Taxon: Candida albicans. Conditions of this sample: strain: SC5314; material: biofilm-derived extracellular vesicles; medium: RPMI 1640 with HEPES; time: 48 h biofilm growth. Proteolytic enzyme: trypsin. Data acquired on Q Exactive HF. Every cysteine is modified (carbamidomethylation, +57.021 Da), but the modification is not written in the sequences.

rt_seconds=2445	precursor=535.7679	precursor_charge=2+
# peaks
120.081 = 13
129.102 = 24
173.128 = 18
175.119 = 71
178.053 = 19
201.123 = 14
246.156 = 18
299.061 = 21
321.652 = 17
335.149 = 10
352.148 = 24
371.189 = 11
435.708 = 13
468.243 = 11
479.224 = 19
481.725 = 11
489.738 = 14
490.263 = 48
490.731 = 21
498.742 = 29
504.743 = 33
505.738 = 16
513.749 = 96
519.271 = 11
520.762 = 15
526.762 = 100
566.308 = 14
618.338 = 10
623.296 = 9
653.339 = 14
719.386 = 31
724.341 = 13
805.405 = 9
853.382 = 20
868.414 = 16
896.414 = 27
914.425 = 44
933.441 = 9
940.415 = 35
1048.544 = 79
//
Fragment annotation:
* 175.12 = y1
* 335.15 = y2
* 519.27 = y4
* 618.34 = y5
* 719.39 = y6
* 435.71 = y7 2+
* 479.22 = y8 2+
* 201.12 = b2
* 352.15 = b3
* 623.30 = b6
* 896.41 = b8
* 853.38 = y7-NH3
* 940.42 = y8-NH3
* 173.13 = a2
* 868.41 = a8
* 526.76 = prec-H2O 2+
Call: LSETVAICR, carrying a sodium ion in place of a proton (+21.982 Da) at an undetermined site
Assignment confidence: probable, 90%
Observed mass: 1069.521 Da